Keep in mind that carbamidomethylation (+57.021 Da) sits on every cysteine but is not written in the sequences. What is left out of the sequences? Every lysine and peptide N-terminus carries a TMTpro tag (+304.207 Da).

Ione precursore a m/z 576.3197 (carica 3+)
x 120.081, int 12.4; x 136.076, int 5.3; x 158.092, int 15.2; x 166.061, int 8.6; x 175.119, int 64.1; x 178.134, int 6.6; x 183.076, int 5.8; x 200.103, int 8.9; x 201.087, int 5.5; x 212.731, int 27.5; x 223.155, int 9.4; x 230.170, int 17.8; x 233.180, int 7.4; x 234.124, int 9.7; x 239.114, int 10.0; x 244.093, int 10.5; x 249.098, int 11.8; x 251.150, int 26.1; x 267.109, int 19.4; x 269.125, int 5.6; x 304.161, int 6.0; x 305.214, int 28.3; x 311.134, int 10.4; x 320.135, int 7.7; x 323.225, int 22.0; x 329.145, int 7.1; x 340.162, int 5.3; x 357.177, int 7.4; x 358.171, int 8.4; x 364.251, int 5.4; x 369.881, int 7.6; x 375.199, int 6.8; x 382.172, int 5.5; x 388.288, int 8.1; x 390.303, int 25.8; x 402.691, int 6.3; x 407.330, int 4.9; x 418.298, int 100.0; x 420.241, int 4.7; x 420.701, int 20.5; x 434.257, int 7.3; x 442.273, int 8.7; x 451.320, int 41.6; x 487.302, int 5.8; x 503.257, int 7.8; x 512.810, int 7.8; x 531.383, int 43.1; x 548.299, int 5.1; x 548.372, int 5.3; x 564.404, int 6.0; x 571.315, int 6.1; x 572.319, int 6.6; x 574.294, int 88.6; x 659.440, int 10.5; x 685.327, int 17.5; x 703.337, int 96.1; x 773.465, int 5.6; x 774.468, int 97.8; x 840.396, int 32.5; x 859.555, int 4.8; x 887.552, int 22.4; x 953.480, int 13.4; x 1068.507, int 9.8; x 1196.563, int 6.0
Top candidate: LLQDLHEAQAER [confident]
Mods: only the fixed ones
Mass error: +2.2 ppm
Explained intensity: 76%
Backbone bonds with an ion: 11 of 11
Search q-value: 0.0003
Taxon: Rattus norvegicus
Matched peaks: y1-NH3 158.092, y1 175.119, int(EA-H2O) 183.076, int(AQ) 200.103, int(EA) 201.087, int(LH-CO) 223.155, int(HE-CO) 239.114, int(QD) 244.093, int(HE-H2O) 249.098, int(LH) 251.150, int(HE) 267.109, y2 304.161, cleaved tag 305.214, int(EAQ-H2O) 311.134, int(EAQ) 329.145, int(LQD) 357.177, y3-NH3 358.171, y3 375.199, a1 390.303, b1 418.298, y7++ 420.701, y4 503.257, b6++ 512.810, b2 531.383, y5 574.294, b3 659.440, y6-H2O 685.327, y6 703.337, b4 774.468, y7 840.396, a5 859.555, b5 887.552, y8 953.480, y9 1068.507, y10 1196.563

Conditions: Organism: Rattus norvegicus. The protease here was trypsin. The instrument in this experiment was Orbitrap Fusion; ions were fragmented by HCD.